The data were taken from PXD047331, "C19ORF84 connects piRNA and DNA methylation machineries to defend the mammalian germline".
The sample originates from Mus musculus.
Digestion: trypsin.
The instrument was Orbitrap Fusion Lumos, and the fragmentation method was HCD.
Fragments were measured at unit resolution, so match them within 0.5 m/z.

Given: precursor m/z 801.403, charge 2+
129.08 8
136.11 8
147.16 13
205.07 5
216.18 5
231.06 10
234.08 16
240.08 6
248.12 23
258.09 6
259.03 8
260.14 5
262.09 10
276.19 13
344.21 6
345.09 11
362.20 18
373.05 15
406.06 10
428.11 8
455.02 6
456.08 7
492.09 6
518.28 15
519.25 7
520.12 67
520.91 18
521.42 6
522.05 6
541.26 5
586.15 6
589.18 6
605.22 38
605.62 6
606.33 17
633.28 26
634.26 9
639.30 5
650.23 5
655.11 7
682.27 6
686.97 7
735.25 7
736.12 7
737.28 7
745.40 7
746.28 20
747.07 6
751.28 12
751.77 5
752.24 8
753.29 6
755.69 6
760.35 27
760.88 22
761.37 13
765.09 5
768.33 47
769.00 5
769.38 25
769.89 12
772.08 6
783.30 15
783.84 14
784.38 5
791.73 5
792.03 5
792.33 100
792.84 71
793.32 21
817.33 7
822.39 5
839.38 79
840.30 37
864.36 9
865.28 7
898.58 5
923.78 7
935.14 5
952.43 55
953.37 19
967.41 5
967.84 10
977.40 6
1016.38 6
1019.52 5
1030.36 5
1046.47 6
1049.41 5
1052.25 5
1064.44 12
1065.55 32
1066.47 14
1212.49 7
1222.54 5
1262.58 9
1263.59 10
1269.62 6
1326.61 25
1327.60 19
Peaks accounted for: 147.16: y1+, 234.08: y2+, 362.20: y3+, 518.28: y5+, 605.22: y6+, 768.33: y7+, 839.38: y8+, 952.43: y9+, 1065.55: y10+, 1269.62: y12+, 1326.61: y13+, 737.28: y14++, 276.19: b2+, 650.23: b6+, 129.08: y1-H2O+, 216.18: y2-H2O+, 344.21: y3-H2O+, 345.09: y3-NH3+, 751.28: y7-NH3+, 822.39: y8-NH3+, 258.09: b2-H2O+, 259.03: b2-NH3+, 373.05: b4-NH3+, 520.12: b5-NH3+, 633.28: b6-NH3+, 745.40: b7-H2O+, 746.28: b7-NH3+, 817.33: b8-NH3+, 1222.54: b12-H2O+, 248.12: a2+, 792.33: parent-H2O++, 136.11: immonium Y, 634.26: b6-NH3+ M+1, 840.30: y8+ M+1, 953.37: y9+ M+1, 1327.60: y13+ M+1
Candidate: QFGGM[+15.9949]LLAYSGVQSK, 99%
Modified residues: oxidation on M5 | Theoretical neutral mass: 1600.7919 Da | Intensity explained: 57% | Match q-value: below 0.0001 | Order not shown by the fragments: G4-M5, G11-V12